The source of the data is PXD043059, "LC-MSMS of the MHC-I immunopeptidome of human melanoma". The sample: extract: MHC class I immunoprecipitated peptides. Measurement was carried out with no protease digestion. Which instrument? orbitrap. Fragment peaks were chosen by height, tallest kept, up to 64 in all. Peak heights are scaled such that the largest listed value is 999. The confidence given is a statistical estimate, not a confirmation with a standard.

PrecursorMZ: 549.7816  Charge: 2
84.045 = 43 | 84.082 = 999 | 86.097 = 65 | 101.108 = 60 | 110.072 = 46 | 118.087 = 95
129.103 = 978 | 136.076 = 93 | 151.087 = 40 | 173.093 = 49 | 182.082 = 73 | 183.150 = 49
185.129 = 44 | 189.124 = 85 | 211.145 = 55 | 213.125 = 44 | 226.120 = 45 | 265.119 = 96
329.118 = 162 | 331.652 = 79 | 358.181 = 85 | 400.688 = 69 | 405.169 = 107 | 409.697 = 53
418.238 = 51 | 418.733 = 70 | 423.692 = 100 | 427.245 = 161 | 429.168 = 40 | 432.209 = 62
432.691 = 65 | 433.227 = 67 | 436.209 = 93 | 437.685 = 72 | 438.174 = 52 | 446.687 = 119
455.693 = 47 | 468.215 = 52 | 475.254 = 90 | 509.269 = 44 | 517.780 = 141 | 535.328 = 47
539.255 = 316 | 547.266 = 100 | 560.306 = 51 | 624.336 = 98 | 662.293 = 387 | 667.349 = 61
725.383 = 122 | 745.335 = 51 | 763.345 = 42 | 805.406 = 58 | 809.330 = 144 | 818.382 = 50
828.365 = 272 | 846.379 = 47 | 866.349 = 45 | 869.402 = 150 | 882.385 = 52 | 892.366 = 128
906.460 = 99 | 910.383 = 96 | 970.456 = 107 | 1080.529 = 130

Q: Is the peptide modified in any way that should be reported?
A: Yes. To be listed: oxidation on M8.

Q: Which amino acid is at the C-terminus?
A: Tyrosine, Y.

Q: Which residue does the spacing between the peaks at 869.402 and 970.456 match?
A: Subtraction gives 101.054, which matches the residue mass of threonine (T) (101.048).

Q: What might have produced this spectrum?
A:
1. KTSDKPLM(ox)Y 0.99

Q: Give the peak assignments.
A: y1 +Y (182.082) | y2 +M(ox) (329.118) | y4 +PL (539.255) | y5 +K (667.349) | y7 +SD (869.402) | y8 +T (970.456) | b4 (432.209) | b5 +K (560.306) | y2-CH4SO (265.119) | y4-CH4SO (475.254) | y7-CH4SO (805.406) | y8-CH4SO (906.460) | b2-NH3 (213.125) | a1 (101.108) | precursor-CH4SO^2+ (517.780) | imm. K-NH3 (84.082) | imm. L/I (86.097) | imm. Y (136.076)

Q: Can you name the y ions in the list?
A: y1, y2, y4, y5, y7 and y8.

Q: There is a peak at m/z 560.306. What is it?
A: Peak at m/z 560.306, assigned b5: the first 5 residues (KTSDK), charge 1+.

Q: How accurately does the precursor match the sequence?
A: That is an error of +5.4 ppm, since the calculated m/z is 549.7786.

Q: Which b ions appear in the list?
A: b4 and b5.